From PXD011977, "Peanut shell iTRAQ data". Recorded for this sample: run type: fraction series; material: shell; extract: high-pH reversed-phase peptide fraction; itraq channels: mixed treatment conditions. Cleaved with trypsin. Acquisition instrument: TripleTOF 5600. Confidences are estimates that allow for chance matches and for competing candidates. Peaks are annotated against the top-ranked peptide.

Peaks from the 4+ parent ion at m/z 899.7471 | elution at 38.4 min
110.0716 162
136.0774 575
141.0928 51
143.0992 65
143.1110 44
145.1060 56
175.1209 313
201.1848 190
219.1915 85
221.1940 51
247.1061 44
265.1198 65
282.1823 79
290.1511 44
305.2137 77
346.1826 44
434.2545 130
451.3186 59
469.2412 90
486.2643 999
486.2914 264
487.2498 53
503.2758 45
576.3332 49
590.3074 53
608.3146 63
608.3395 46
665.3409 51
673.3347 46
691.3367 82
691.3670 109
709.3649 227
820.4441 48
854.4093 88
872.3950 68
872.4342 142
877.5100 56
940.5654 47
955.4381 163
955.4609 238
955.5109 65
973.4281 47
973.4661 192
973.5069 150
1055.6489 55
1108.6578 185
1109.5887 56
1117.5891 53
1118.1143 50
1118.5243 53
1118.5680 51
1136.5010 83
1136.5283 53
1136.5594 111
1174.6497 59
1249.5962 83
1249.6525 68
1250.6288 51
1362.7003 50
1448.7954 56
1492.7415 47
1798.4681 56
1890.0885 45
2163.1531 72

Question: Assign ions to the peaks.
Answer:
imm. H 110.0716
imm. Y 136.0774
y1+ 175.1209
internal PAL 282.1823
y2+ 290.1511
intact tag 305.2137
b1+ 434.2545
y4-NH3+ 469.2412
y4+ 486.2643
b2-H2O+ 503.2758
b3-H2O+ 590.3074
b3+ 608.3146
b4-H2O+ 691.3670
b4+ 709.3649
b5-H2O+ 854.4093
b5+ 872.4342
b6-H2O+ 955.4609
b6+ 973.4661
y10+ 1108.6578
y18++ 1117.5891
b7-H2O+ 1118.5243
b7+ 1136.5283
b9+ 1362.7003
y14+ 1890.0885
y17+ 2163.1531

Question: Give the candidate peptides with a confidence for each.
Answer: [iTRAQ8plex]-ESSTYTYLLADASHPDK[iTRAQ8plex]PALLIDPVDR
Confidence in the match: almost certain, 99%
Alternatives: none found

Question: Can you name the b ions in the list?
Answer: b1, b3, b4, b5, b6, b7 and b9.